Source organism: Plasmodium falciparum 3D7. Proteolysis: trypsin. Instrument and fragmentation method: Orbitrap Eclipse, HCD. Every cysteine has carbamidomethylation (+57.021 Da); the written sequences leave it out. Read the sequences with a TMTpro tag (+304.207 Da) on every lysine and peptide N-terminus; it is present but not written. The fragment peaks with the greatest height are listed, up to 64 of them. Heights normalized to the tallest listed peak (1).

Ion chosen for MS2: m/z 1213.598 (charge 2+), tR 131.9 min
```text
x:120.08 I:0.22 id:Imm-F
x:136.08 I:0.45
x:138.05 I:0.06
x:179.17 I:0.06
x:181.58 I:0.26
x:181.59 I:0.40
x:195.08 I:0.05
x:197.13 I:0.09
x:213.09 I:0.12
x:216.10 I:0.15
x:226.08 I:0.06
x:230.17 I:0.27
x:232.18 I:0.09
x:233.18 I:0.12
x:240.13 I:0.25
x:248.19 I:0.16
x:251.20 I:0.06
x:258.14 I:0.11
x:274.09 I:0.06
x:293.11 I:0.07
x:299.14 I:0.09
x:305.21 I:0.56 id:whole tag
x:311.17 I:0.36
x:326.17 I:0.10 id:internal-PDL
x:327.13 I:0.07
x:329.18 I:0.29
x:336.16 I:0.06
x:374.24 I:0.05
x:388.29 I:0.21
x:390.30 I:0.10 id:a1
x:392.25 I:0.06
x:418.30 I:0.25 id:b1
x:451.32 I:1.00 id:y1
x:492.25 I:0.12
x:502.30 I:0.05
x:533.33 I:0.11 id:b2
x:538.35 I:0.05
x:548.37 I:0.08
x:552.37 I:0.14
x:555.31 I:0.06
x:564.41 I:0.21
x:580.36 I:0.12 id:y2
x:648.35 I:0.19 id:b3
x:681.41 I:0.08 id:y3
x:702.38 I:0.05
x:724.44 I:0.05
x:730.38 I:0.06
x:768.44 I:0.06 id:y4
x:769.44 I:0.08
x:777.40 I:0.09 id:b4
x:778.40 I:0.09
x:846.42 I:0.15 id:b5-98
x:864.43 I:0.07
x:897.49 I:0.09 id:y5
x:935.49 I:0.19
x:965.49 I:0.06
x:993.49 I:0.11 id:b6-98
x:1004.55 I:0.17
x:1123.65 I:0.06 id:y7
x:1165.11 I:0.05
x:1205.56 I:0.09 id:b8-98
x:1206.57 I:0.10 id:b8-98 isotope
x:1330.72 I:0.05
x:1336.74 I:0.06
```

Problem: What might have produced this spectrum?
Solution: {"IDDES[Phospho]FPDLLESTEK": 0.99}

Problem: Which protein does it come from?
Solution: Uncharacterized protein MAL13P1.336 (MAL13P1.336, Q8ID39), residues 104 to 118.

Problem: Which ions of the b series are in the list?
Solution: b1, b2, b3 and b4.

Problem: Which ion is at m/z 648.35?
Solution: m/z 648.35: b3, the first 3 residues (IDD), charge 1+.